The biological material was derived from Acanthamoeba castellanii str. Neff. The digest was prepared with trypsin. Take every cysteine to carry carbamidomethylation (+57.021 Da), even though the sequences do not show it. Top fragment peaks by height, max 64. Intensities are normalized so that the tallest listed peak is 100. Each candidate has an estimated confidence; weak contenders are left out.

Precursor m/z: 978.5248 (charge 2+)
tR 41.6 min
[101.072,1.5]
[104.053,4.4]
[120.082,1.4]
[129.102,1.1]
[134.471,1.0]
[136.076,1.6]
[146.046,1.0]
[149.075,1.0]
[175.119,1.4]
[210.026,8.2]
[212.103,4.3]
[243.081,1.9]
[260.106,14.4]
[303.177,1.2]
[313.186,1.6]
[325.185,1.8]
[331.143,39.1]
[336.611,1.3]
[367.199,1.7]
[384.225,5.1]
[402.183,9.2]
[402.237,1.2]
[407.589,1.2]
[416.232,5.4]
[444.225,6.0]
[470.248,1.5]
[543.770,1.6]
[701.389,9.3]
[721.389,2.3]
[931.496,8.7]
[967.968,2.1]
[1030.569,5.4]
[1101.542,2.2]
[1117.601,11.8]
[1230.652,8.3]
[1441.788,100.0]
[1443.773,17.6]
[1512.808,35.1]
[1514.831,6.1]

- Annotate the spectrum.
  175.119 is y1 +R, 303.177 is y3 +GA, 701.389 is y7, 931.496 is y9 +MV, 1030.569 is y10 +V, 1117.601 is y11 +S, 1441.788 is y14 +PNL, 721.389 is y14^2, 1512.808 is y15 +A, 260.106 is b2 +MQ, 331.143 is b3 +A, 444.225 is b4 +I, 243.081 is b2-NH3, 416.232 is a4, 212.103 is internal PN, 313.186 is internal QAI, 325.185 is internal PNL, 384.225 is internal QAIA, 101.072 is imm. Q, 104.053 is imm. M

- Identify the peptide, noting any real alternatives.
  MQAIAPNLSVMVGELVGAR, very strong

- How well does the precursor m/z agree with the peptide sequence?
  Theory gives m/z 978.5239; the error is then +0.9 ppm.

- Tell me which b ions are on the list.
  b2, b3 and b4.